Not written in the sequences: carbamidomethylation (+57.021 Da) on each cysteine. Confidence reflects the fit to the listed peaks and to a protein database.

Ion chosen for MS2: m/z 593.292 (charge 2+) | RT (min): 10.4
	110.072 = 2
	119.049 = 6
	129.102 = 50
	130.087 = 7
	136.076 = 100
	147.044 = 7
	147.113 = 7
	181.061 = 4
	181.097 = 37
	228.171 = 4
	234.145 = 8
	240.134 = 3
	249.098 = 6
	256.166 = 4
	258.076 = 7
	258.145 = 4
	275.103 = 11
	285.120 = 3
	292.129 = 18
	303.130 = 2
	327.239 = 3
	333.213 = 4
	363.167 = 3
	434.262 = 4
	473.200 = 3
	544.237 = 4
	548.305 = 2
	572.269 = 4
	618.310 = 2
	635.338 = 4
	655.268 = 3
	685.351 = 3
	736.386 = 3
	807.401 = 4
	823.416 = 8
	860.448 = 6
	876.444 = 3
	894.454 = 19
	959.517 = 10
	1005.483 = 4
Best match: YQASTSNTVSK - confident, 99%
Modifications: none
Theoretical neutral mass: 1184.5673 Da
Intensity explained: 68%
Bond coverage: 9 of 10
Stretches of unproven order: Y1-Q2
Marked peaks: 147.113 (y1); 234.145 (y2); 333.213 (y3); 434.262 (y4); 548.305 (y5); 635.338 (y6); 736.386 (y7); 823.416 (y8); 894.454 (y9); 292.129 (b2); 363.167 (b3); 129.102 (y1-H2O); 130.087 (y1-NH3); 618.310 (y6-NH3); 876.444 (y9-H2O); 1005.483 (y10-NH3); 275.103 (b2-NH3); 285.120 (int TSN-H2O); 303.130 (int TSN); 136.076 (imm(Y))

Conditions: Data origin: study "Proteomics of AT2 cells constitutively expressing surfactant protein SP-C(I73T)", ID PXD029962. The biological source of the sample is Mus musculus. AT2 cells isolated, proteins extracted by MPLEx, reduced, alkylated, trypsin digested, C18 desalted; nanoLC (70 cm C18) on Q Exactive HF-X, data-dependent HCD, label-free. Recorded for this sample: strain: C57BL/6J; material: isolated lung alveolar type 2 cells; genotype: wild type (WT/CreERT). Digestion protease: trypsin. Fragmentation used: HCD.